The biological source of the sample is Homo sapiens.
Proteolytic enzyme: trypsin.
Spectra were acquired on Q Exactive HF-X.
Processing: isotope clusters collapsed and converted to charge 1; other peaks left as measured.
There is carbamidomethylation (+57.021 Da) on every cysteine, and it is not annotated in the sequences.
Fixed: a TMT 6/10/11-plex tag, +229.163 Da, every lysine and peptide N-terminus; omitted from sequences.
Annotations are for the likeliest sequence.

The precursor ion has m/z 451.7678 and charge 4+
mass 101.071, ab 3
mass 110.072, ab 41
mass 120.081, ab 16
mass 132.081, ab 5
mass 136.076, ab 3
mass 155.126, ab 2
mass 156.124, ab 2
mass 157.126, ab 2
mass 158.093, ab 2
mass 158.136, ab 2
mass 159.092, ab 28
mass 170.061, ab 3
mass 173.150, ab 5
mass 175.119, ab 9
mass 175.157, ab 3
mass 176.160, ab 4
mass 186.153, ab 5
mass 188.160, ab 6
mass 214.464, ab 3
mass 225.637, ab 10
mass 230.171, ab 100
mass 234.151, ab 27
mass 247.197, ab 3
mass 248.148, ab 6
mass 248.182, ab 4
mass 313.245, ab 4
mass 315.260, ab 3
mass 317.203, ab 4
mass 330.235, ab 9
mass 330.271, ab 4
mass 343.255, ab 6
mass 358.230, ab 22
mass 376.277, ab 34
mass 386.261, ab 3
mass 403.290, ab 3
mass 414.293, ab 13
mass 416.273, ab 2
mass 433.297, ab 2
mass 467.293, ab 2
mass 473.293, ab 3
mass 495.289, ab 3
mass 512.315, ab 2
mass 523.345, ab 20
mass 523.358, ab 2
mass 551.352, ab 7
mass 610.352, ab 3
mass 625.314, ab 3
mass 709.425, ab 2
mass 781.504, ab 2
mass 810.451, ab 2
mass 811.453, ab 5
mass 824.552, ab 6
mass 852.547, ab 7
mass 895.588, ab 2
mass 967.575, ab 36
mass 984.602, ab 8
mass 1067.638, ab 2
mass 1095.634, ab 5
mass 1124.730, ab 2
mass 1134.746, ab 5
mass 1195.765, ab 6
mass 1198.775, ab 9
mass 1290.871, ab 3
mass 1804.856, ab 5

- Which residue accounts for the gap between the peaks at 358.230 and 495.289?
  The match is histidine (H): gap 137.059, residue mass 137.059.

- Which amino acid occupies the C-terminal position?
  Lysine (K)

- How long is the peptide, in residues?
  Its length is 8 residues.

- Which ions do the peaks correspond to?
  tag ion at 230.171, Imm-H at 110.072, b4 at 967.575, y1 at 376.277, Imm-W at 159.092, b1 at 358.230, y2 at 523.345, Imm-F at 120.081, a1 at 330.235, b3 at 852.547, b2(2+) at 248.148, a3 at 824.552, b5 at 1095.634, Imm-Q at 101.071, b2 at 495.289, internal HKD at 610.352, internal KD at 473.293, a5 at 1067.638, y3 at 709.425, a2 at 467.293

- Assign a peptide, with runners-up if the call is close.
  1) QHKDQWFK - firm

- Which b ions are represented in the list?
  b1, b2, b3, b4 and b5.

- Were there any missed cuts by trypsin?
  Cleavage did not occur after K3; the total is 1.

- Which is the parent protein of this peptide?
  Ubiquitin carboxyl-terminal hydrolase 22 (USP22, Q9UPT9), residues 486 to 493.

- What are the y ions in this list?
  y1, y2 and y3.